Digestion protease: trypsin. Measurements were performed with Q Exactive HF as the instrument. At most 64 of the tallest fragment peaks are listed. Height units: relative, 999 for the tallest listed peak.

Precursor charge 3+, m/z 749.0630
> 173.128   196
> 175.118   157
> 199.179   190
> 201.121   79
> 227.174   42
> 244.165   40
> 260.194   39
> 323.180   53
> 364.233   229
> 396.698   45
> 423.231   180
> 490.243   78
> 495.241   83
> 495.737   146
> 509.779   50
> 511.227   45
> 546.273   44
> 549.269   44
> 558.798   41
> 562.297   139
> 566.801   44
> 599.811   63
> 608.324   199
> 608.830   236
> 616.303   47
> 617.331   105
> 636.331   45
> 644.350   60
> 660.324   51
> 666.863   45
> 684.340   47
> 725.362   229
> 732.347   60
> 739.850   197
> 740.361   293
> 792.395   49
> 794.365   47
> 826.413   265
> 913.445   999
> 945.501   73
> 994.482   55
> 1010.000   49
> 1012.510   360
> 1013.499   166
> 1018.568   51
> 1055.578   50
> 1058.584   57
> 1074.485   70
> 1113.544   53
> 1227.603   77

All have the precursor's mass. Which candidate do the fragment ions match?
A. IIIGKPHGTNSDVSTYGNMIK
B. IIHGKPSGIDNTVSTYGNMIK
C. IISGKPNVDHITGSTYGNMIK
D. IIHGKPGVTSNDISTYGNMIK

Answer: B, IIHGKPSGIDNTVSTYGNMIK. Matched fragment ions of the b and y series: 10 for A, 16 for B, 8 for C and 9 for D.

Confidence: 0.99
Matched peaks: 260.194 -> y2 +IK, 562.297 -> y5 +GNM, 725.362 -> y6 +Y, 826.413 -> y7 +T, 913.445 -> y8 +S, 1012.510 -> y9 +V, 1113.544 -> y10 +T, 1227.603 -> y11 +N, 1010.000 -> y19^2+, 227.174 -> b2 +II, 364.233 -> b3 +H, 1018.568 -> b10, 509.779 -> b10^2+, 566.801 -> b11^2+ +N, 617.331 -> b12^2+ +T, 666.863 -> b13^2+ +V, 608.324 -> b12-H2O^2+, 608.830 -> b12-NH3^2+, 199.179 -> a2, 173.128 -> int TV-CO, 201.121 -> int TV, 323.180 -> int HGK